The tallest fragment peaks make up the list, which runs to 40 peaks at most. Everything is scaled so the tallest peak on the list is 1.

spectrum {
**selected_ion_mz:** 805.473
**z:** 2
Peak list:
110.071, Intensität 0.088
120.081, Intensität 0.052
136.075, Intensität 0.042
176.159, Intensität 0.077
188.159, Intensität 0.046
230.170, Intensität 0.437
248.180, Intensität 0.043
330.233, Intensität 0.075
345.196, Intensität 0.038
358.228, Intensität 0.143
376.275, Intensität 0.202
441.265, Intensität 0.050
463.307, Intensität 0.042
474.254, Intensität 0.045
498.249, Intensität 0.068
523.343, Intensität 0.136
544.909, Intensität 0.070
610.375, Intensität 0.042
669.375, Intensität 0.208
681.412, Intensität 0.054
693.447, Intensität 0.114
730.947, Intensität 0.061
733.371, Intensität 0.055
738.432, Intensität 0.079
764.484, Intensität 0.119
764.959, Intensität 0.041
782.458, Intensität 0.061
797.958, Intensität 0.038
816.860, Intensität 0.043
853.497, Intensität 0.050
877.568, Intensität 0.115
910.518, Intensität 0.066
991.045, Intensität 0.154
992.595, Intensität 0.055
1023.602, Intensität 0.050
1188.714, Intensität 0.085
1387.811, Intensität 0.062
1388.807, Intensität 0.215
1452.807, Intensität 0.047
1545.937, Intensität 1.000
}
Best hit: [TMT6plex]-QM[Oxidation]LDIAGIFK[TMT6plex] 0.99
PTMs: a TMT 6/10/11-plex tag on the N-terminus, oxidation on M2 and a TMT 6/10/11-plex tag on K10
Monoisotopic mass: 1608.9315 Da
Neutral mass: 1608.931 Da
Peak identities:
- immonium F, 120.081
- cleaved tag, 230.170
- a1+, 330.233
- b1+, 358.228
- y1+, 376.275
- b2-CH4SO+, 441.265
- y2+, 523.343
- b4-CH4SO+, 669.375
- y4+, 693.447
- b4+, 733.371
- y5+, 764.484
- b5-CH4SO+, 782.458
- b6-CH4SO+, 853.497
- y6+, 877.568
- b7-CH4SO+, 910.518
- y7+, 992.595
- b8-CH4SO+, 1023.602
- y9-CH4SO+, 1188.714

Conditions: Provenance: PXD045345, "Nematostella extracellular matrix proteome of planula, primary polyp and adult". The sample was sourced from Nematostella vectensis. Recorded for this sample: material: decellularized mesoglea (extracellular matrix). Peptides were generated by digestion with trypsin. These spectra were measured on Q Exactive.